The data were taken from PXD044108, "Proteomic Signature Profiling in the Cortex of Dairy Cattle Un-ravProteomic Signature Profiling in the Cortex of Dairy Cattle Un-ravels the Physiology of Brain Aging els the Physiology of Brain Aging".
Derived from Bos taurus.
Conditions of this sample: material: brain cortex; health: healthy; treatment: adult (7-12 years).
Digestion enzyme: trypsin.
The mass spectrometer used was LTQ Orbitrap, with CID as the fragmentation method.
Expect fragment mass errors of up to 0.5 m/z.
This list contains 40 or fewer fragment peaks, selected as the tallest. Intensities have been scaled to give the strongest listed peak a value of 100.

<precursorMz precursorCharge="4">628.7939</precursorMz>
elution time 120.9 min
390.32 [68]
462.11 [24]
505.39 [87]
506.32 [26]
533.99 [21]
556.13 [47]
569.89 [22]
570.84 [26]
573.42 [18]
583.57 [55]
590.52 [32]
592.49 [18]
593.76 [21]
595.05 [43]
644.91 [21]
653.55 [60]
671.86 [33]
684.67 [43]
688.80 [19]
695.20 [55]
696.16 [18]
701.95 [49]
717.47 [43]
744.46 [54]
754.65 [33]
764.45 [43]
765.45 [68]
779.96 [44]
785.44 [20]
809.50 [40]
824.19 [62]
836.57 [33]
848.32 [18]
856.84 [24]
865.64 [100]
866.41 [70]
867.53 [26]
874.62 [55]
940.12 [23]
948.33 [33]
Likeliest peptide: FSEHFSIHC[+57.0215]C[+57.0215]PPFTFLN[+0.9840]SKR, probability 95%
PTMs: carbamidomethylation on C9, carbamidomethylation on C10 and deamidation on N17 | Chemical formula: C114H162N30O31S2 | Precursor mass error: +0.0 ppm | Explained intensity: 43% | Cleavages seen: 10 of 19 | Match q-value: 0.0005 | From protein: Myelin-associated oligodendrocyte basic protein (MOBP, Q3ZC17) | Location: 18-37 | Species: Bos taurus | Measured neutral mass: 2511.146 Da
Interpreted peaks:
* 390.32 = y(3)
* 505.39 = y(4)
* 506.32 = y(4) iso1
* 573.42 = b(9)²⁺
* 583.57 = b(14)³⁺
* 653.55 = b(10)²⁺
* 684.67 = y(11)²⁺
* 701.95 = b(11)²⁺
* 764.45 = y(12)²⁺
* 765.45 = y(6)
* 824.19 = b(13)²⁺
* 848.32 = b(7)
* 874.62 = b(14)²⁺
* 948.33 = b(15)²⁺